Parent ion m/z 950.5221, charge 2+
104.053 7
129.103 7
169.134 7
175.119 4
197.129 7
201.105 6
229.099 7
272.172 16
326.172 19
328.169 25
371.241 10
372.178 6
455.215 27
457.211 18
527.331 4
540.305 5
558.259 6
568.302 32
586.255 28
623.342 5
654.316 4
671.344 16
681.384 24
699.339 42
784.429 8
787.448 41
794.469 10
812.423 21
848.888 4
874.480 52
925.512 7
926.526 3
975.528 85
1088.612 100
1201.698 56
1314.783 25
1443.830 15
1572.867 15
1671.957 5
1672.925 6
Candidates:
- MPVEELILTSPYGVVPR: 99%
Mods: none | Share of listed intensity explained: 94% | Cleavages seen: 13 of 16 | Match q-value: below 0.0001 | From protein: ATP/GTP-binding site motif A (P-loop):PUA domain:Queuine/other tRNA-ribosyltransferase:Uncharacterized domain 2 (MMP1595, Q6LWV9) | Precursor neutral mass: 1899.030 Da | Residues whose order the peaks leave open: M1-P2, P11-Y12, G13-V14
What each peak is: 104.053 (imm M); 169.134 (internal PV-CO); 175.119 (y1); 197.129 (internal PV); 201.105 (a2); 229.099 (b2); 272.172 (y2); 326.172 (internal PVE); 328.169 (b3); 371.241 (y3); 372.178 (internal EEL); 455.215 (internal PVEE); 457.211 (b4); 527.331 (y5); 558.259 (a5); 568.302 (internal PVEEL); 586.255 (b5); 671.344 (a6); 681.384 (internal PVEELI); 699.339 (b6); 784.429 (a7); 787.448 (y7); 812.423 (b7); 874.480 (y8); 925.512 (b8); 975.528 (y9); 1088.612 (y10); 1201.698 (y11); 1314.783 (y12); 1443.830 (y13); 1572.867 (y14)

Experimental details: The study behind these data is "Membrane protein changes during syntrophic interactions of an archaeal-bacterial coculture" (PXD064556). The study covers Nitratidesulfovibrio vulgaris str. Hildenborough and Methanococcus maripaludis S2. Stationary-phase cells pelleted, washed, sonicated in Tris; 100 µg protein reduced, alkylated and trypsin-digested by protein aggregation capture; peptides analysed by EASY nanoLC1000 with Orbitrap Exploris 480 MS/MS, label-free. Sample details: treatment: monoculture; material: whole cells; medium: CCMA medium, anaerobic, 37 °C; time: stationary phase. The enzyme used for digestion was trypsin. Run on Orbitrap Exploris 480, fragmented with HCD.